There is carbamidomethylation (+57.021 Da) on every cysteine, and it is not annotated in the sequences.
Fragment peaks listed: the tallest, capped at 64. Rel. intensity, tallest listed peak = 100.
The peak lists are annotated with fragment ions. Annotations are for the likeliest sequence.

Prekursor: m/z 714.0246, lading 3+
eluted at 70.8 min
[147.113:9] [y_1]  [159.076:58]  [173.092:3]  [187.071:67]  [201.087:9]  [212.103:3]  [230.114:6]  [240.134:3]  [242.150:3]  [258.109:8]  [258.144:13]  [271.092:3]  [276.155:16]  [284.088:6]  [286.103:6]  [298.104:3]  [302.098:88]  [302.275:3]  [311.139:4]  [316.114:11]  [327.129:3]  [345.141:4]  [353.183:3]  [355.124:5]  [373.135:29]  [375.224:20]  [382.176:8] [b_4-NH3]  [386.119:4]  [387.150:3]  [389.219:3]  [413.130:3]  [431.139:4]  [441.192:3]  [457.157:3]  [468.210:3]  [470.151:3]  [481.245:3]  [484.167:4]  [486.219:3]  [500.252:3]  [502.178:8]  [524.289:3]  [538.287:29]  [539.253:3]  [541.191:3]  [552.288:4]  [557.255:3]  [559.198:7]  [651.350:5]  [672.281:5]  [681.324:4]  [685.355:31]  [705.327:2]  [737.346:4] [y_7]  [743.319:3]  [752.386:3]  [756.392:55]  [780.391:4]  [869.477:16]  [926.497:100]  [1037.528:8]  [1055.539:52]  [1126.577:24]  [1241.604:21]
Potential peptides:
* GVNQDVLDKFSSLTM(ox)EGVGK [about even, 60%]
* none of these [about even, 40%]

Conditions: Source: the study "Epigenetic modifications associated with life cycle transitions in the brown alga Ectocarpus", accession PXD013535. In terms of species, the sample is from Ectocarpus siliculosus. Recorded for this sample: strain: Ec32; material: histones from isolated nuclei; extract: acid-extracted histones, SDS-PAGE gel band, protease digest. Proteins were digested with trypsin. MS2 spectra: HCD, acquired on Q Exactive HF-X.